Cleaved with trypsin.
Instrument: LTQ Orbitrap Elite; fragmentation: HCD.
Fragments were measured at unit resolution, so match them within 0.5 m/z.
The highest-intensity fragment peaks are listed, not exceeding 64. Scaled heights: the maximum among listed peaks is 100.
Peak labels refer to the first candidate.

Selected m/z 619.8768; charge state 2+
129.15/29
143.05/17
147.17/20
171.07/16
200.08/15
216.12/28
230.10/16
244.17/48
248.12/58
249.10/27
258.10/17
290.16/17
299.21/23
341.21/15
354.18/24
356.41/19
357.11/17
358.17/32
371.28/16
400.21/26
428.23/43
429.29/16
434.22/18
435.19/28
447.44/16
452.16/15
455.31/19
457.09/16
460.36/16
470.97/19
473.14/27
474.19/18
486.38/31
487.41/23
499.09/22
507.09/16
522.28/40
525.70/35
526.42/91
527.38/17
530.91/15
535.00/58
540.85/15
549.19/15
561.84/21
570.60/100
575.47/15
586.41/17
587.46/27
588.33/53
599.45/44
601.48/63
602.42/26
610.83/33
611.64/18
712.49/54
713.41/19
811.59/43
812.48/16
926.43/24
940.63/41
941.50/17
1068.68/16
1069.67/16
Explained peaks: 570.60 is y10 2+; 535.00 is y9 2+; 712.49 is y6; 244.17 is y2; 599.45 is y5; 428.23 is b4; 811.59 is y7; 940.63 is y8; 610.83 is prec-H2O 2+; 358.17 is y3; 486.38 is y4; 129.15 is y1-H2O; 400.21 is a4; 299.21 is b3; 147.17 is y1; 713.41 is y6 13C; 470.97 is y8 2+; 941.50 is y8 13C; 143.05 is a2; 1068.68 is y9; 171.07 is b2; 812.48 is y7 13C; 429.29 is b4 13C; 341.21 is y3-NH3
Possible sequences:
#1 VAQEVLLKNPK: 99%
PTMs: none
Elemental formula: C56H99N15O16
Matched intensity: 44%
Bond coverage: 10 of 10
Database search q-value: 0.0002
Taxon: Ruminiclostridium cellulolyticum
Measured neutral mass: 1237.739 Da
Order not shown by the fragments: none